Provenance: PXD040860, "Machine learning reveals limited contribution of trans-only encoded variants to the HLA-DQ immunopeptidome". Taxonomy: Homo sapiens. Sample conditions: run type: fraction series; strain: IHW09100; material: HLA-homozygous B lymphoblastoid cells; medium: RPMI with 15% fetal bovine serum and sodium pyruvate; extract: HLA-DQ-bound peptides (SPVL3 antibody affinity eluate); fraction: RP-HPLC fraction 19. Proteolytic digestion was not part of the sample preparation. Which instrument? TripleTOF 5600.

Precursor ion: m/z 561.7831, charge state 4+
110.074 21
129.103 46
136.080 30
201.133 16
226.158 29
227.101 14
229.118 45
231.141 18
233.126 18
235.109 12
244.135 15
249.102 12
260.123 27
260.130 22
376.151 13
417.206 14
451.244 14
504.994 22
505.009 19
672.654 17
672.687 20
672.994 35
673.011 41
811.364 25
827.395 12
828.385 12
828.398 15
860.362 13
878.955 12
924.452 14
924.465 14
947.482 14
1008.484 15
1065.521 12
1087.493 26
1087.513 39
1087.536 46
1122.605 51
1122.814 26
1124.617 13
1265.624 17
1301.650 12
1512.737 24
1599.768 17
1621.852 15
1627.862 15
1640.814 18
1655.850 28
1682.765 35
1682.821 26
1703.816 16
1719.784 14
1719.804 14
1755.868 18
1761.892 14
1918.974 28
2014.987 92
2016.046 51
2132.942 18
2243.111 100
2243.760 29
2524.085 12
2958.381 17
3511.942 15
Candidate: IDPYDKPNTIYIERHEPSG
Confidence: very high
Modifications: none
Chemical formula: C100H150N26O33
Explained intensity: 23%
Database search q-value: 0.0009
Source protein: Sortilin-related receptor (SORL1, Q92673)
Taxon: Homo sapiens
Order not fixed by the main ion series: I1-D2, P7-N8, T9-I10, E13-E16, P17-G19
Fragment ions: 229.118 -> b2 | 1087.513 -> y9 | 672.994 -> y17 3+ isotope | 1918.974 -> y16 | 260.123 -> y3 | 811.364 -> y7 | 1512.737 -> y13 | 110.074 -> imm H | 1640.814 -> y14 | 1755.868 -> y15 | 672.654 -> y17 3+ | 1008.484 -> y17 2+ | 924.452 -> y8 | 376.151 -> int. DPY | 1301.650 -> y11